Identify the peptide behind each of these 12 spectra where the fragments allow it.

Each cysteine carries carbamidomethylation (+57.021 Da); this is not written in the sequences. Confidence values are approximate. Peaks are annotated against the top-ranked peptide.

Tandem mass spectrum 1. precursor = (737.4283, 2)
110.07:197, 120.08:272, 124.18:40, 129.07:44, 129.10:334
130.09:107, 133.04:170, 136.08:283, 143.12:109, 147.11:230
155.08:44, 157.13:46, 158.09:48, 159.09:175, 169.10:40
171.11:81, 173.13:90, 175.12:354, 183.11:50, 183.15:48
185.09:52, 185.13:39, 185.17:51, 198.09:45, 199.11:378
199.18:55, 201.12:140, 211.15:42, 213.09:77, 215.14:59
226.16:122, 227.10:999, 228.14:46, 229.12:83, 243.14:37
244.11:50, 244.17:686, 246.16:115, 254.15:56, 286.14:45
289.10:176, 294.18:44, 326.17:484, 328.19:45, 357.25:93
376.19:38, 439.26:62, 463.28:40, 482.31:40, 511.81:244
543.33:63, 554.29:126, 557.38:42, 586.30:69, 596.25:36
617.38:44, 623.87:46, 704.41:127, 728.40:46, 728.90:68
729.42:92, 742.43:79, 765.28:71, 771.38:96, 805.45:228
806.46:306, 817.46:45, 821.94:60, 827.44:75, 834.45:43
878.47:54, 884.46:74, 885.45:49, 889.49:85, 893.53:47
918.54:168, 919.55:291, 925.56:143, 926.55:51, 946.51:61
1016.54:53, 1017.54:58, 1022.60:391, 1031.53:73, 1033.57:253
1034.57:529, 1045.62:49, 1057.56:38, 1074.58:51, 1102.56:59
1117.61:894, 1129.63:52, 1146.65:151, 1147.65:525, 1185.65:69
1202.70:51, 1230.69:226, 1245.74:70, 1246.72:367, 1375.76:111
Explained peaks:
y1 +K: 147.11
y2 +P: 244.17
y3 +L: 357.25
b6: 742.43
b7 +F: 889.49
b9 +LD: 1117.61
b10 +L: 1230.69
y1-H2O: 129.10
y1-NH3: 130.09
y2-H2O: 226.16
a10: 1202.70
DLP internal: 326.17
FLD internal: 376.19
LDLP internal: 439.26
F immonium: 120.08
Call: VFREPLFLDLPK - highly likely, 90%
Formula: C72H112N16O17 | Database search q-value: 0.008 | Observed mass: 1472.842 Da

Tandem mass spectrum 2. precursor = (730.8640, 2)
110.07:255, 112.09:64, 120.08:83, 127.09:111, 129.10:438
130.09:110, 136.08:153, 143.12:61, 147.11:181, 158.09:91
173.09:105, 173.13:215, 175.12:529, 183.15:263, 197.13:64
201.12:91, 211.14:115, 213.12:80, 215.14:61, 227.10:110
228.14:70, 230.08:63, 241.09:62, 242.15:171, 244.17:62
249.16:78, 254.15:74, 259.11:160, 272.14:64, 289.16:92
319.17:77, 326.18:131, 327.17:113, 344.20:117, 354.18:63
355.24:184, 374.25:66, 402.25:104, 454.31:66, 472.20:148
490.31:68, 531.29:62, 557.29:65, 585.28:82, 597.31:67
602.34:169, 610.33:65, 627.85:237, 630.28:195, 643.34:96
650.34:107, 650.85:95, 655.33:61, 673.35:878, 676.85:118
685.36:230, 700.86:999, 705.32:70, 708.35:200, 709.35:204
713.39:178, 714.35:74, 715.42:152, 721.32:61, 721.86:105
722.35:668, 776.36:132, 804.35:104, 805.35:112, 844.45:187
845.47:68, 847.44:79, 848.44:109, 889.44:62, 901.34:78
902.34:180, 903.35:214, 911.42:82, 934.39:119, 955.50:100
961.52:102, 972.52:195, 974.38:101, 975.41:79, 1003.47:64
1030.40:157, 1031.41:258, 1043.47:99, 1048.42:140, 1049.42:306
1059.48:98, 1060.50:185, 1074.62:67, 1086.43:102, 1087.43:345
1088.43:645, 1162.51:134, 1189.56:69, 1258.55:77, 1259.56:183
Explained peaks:
y1 +R: 175.12
y2 +N: 289.16
y3 +I: 402.25
y4 +E: 531.29
b8: 1059.48
y1-NH3: 158.09
y2-NH3: 272.14
parent-H2O++: 721.86
parent-NH3++: 722.35
R-NH3 immonium: 112.09
Call: KWPNMCIEINR - highly likely, 90%
Formula: C63H101N19O17S2 | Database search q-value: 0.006 | Observed mass: 1459.713 Da

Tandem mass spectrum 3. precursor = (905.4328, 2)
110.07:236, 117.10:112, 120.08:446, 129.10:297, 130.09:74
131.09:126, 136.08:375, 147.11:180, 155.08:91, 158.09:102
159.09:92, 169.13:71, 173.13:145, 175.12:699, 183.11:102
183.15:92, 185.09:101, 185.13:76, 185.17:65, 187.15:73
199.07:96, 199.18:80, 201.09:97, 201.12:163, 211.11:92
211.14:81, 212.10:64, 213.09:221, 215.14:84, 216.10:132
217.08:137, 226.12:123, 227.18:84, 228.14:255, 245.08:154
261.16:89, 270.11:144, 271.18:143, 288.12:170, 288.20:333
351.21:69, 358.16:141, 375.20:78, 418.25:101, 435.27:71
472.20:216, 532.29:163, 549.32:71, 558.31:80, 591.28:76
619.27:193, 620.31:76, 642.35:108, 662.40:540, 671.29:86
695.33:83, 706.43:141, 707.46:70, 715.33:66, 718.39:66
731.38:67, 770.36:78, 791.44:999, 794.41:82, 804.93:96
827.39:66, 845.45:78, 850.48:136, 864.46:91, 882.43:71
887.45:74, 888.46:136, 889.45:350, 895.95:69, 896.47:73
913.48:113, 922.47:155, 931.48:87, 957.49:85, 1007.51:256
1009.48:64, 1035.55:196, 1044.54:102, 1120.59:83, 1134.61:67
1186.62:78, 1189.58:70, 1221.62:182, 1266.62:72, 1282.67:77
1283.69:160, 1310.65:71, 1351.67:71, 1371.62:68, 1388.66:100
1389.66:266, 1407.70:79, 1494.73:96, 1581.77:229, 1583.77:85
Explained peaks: -
Call: unassigned
Observed mass: 1808.851 Da

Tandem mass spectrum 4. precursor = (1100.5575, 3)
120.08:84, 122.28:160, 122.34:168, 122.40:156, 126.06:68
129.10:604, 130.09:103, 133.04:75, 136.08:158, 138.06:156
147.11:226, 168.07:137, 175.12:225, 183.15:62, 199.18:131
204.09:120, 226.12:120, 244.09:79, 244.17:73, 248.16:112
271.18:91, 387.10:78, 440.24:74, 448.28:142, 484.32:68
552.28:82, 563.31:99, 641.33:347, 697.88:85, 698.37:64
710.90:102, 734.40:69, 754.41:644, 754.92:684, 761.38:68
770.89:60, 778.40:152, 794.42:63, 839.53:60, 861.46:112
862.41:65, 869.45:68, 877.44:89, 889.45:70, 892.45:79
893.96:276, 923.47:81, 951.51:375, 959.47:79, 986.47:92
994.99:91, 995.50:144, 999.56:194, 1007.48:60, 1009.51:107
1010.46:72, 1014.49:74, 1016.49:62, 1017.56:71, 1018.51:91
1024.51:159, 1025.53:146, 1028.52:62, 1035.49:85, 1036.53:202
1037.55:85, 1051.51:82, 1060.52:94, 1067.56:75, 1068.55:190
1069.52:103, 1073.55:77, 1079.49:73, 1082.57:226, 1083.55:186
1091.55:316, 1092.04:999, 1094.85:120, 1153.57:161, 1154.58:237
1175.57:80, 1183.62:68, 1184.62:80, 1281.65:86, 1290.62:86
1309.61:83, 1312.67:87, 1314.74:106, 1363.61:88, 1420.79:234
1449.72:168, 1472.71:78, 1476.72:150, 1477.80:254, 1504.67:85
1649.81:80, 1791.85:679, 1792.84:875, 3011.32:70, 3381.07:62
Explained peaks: -
Call: unassigned
Observed mass: 3298.651 Da

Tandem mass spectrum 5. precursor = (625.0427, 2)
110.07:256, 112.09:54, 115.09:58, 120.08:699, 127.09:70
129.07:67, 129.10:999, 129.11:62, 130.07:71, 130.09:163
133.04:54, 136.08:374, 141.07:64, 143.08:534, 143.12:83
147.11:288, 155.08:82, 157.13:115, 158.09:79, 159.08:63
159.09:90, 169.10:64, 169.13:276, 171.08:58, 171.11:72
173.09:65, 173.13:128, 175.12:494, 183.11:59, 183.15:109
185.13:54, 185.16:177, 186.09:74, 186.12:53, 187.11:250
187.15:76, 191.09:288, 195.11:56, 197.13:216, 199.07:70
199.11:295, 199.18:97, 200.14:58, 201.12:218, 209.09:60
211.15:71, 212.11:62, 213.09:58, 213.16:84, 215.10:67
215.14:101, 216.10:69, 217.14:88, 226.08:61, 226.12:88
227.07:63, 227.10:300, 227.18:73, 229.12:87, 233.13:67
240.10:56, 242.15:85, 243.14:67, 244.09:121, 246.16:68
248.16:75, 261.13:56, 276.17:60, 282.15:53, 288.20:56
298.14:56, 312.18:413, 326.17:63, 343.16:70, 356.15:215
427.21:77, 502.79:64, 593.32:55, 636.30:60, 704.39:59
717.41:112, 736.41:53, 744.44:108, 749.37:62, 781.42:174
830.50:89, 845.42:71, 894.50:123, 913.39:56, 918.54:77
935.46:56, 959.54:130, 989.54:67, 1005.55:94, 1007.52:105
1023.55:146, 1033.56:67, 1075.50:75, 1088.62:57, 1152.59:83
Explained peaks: -
Call: no confident match
Observed mass: 1248.071 Da

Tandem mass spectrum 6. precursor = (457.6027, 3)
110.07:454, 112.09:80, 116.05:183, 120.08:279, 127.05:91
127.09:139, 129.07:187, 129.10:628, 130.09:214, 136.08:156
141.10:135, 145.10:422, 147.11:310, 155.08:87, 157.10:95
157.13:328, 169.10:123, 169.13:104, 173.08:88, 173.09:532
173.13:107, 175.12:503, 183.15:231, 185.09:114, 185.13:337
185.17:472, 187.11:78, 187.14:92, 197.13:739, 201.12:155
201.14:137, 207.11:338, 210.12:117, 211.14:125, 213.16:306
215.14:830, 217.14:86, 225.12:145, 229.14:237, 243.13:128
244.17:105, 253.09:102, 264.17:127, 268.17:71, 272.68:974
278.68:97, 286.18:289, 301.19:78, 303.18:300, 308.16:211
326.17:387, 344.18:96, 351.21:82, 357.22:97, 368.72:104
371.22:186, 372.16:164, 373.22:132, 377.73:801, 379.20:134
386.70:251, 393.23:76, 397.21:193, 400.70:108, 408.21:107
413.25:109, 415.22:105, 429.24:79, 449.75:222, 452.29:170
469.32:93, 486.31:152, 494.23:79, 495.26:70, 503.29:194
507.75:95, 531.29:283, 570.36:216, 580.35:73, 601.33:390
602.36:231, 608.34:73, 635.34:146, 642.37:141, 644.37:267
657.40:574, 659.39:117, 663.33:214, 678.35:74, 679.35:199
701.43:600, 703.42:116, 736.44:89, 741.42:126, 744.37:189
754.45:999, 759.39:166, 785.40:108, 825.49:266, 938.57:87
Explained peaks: -
Call: unknown
Observed mass: 1369.786 Da

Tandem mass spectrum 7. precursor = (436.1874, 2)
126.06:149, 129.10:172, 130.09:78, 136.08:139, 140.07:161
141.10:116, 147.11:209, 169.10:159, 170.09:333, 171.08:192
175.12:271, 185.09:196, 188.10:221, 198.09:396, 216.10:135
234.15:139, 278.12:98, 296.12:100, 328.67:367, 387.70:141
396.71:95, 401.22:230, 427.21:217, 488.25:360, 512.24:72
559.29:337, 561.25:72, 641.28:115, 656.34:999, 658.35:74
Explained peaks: -
Call: no peptide assigned
Observed mass: 870.360 Da

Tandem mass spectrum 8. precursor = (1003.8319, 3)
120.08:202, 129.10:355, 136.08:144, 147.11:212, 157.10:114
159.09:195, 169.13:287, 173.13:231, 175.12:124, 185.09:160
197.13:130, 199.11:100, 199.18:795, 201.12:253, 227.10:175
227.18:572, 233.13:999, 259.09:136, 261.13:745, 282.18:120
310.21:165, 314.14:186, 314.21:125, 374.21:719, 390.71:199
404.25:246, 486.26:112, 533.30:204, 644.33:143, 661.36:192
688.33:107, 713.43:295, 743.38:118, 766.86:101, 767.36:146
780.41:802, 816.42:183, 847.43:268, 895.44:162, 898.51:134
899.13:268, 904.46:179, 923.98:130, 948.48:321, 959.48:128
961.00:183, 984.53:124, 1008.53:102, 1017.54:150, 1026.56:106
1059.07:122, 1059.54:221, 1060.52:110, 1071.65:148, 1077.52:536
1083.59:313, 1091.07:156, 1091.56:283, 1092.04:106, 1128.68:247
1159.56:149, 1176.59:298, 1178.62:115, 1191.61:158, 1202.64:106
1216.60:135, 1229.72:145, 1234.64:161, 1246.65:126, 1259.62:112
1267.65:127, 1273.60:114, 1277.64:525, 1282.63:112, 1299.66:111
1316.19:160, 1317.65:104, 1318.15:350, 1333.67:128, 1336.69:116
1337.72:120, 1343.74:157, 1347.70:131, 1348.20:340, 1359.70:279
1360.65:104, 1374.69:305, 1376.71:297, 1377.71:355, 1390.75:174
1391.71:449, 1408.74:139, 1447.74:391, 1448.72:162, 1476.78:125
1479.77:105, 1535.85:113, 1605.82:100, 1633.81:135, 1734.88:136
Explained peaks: -
Call: not identified
Observed mass: 3008.474 Da

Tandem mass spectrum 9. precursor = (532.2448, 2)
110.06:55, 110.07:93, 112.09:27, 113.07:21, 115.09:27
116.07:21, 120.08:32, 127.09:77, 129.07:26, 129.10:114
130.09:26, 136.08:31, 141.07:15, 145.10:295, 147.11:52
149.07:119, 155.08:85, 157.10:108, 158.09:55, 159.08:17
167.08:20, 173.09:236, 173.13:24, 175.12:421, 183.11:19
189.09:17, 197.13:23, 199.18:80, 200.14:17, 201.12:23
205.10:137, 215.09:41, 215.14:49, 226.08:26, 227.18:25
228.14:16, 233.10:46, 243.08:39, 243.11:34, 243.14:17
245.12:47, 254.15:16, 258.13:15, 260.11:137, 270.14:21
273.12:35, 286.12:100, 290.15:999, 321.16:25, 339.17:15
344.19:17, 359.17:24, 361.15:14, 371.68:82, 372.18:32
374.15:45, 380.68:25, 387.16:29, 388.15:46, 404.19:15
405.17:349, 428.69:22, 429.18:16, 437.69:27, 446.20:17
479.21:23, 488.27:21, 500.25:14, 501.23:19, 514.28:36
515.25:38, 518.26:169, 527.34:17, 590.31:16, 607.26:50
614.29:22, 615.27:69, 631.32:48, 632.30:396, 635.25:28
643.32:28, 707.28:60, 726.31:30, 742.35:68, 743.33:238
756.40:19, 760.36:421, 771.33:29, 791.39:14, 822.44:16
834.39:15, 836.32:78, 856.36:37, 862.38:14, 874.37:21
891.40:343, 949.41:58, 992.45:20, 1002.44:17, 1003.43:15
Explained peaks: -
Call: no peptide assigned
Observed mass: 1062.475 Da

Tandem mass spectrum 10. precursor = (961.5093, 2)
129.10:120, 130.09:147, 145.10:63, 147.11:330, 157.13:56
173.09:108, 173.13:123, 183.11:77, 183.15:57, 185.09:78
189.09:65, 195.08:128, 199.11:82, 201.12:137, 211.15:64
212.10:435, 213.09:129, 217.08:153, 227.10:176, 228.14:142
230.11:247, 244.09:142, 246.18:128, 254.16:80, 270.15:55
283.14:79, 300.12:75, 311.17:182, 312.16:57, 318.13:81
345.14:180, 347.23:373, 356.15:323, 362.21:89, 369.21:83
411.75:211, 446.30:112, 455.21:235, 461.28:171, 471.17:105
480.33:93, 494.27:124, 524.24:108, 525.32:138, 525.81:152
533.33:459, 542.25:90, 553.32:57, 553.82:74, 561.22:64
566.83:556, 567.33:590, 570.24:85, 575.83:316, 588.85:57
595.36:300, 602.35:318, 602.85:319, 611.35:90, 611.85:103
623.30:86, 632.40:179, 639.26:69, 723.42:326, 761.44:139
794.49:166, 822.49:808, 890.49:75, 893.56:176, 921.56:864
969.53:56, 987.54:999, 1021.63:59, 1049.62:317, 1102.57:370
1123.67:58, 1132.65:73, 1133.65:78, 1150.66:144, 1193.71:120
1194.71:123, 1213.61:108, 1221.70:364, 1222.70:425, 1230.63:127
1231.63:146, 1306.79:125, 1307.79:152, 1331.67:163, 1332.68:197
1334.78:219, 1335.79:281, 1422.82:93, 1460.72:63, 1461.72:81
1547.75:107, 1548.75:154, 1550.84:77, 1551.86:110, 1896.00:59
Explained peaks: -
Call: no peptide assigned
Observed mass: 1921.004 Da

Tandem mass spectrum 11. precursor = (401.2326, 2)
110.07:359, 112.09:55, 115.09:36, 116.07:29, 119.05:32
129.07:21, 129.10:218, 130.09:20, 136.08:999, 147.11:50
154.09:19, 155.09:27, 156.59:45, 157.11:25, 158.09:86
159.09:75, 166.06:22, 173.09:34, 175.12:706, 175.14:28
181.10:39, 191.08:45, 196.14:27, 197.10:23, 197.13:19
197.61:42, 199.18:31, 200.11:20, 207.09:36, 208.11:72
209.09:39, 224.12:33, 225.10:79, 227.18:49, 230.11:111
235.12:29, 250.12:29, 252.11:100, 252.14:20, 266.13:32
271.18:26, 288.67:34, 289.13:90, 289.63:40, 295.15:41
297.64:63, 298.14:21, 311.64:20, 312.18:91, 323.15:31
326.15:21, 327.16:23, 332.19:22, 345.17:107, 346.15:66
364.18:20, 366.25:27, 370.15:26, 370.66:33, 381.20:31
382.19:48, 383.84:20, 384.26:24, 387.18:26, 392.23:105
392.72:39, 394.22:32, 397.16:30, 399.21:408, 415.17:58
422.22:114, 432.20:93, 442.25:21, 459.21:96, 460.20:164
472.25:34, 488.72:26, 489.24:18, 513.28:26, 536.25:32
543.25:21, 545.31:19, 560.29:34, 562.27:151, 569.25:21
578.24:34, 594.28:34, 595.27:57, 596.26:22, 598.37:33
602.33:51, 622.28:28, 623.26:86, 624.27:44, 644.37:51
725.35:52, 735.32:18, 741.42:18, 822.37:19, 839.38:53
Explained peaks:
y1 +R: 175.12
y4 +AEN: 489.24
y5 +A: 560.29
b4: 384.26
y1-H2O: 157.11
y1-NH3: 158.09
y5-NH3: 543.25
b4-H2O: 366.25
parent-H2O++: 392.23
parent-NH3++: 392.72
R-NH3 immonium: 112.09
Call: KIAAENR - about even, 40%; none of these - about even, 60%
Observed mass: 800.451 Da

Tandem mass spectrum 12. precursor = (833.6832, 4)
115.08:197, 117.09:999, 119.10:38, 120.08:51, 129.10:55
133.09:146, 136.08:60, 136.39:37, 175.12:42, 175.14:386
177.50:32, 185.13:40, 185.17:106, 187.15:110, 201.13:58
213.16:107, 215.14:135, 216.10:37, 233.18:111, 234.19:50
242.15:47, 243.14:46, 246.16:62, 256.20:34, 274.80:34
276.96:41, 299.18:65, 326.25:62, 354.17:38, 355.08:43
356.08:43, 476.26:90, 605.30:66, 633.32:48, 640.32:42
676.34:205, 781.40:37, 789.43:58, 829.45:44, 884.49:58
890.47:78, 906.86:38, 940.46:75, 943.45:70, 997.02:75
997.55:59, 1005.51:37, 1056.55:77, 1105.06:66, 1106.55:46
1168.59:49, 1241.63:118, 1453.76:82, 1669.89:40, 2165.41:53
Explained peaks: -
Call: not identified
Observed mass: 3330.704 Da

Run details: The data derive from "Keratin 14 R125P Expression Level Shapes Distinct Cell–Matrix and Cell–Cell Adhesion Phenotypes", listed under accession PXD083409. Origin (species): Homo sapiens. Conditions of this sample: material: integrin adhesion complexes from keratinocytes; time: 72 h culture; extract: DTBP-crosslinked integrin adhesion complex isolation, in-gel trypsin digestion. Proteolysis: trypsin. Acquisition was done on Q Exactive HF.